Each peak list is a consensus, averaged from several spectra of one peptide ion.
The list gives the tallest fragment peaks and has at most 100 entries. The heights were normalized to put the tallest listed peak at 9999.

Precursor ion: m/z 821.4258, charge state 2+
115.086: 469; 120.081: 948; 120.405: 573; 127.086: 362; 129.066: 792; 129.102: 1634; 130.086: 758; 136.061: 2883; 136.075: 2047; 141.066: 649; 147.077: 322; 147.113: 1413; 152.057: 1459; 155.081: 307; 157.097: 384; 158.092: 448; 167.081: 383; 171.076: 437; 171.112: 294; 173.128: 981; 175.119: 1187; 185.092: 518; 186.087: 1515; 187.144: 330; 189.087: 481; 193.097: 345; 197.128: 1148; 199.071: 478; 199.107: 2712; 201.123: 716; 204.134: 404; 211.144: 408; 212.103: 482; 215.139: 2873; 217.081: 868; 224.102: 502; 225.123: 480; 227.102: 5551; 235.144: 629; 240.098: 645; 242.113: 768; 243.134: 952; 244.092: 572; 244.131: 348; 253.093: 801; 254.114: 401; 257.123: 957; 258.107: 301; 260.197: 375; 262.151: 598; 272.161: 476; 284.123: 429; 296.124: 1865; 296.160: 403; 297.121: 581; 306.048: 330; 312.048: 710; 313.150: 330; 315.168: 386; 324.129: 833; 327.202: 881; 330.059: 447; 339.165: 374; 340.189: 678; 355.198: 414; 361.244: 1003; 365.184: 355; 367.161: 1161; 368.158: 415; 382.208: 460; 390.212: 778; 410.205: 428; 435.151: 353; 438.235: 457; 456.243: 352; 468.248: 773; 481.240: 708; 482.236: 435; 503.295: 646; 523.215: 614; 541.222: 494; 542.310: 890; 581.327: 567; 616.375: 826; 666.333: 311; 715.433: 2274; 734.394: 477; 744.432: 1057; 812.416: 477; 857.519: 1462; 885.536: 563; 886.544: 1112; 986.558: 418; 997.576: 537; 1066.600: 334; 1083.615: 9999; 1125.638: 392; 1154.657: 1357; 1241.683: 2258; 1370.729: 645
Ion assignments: 147.077 is a2, 158.092 is y1-NH3, 175.119 is y1, 244.131 is a3, 254.114 is b3-H2O, 262.151 is y2, 340.189 is PEI internal, 390.212 is y3, 468.248 is PEIQ internal, 503.295 is y4, 541.222 is b6-H2O, 542.310 is y9++, 581.327 is PEIQL internal, 616.375 is y5, 734.394 is y13++, 744.432 is y6, 812.416 is parent-H2O++, 857.519 is y7, 986.558 is y8, 1066.600 is y9-NH3, 1083.615 is y9, 1154.657 is y10, 1241.683 is y11, 1370.729 is y12
Best hit: SSPESAPEIQLLQSR - near certain, 99%
Formula: C69H116N20O26
Monoisotopic mass: 1640.8370 Da
Bond coverage: 13 of 14
Source protein: Tyrosine-protein kinase etk (etk, P38134)
Species: Escherichia coli

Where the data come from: Material from Escherichia coli was analysed. Ion dissociation was performed by HCD.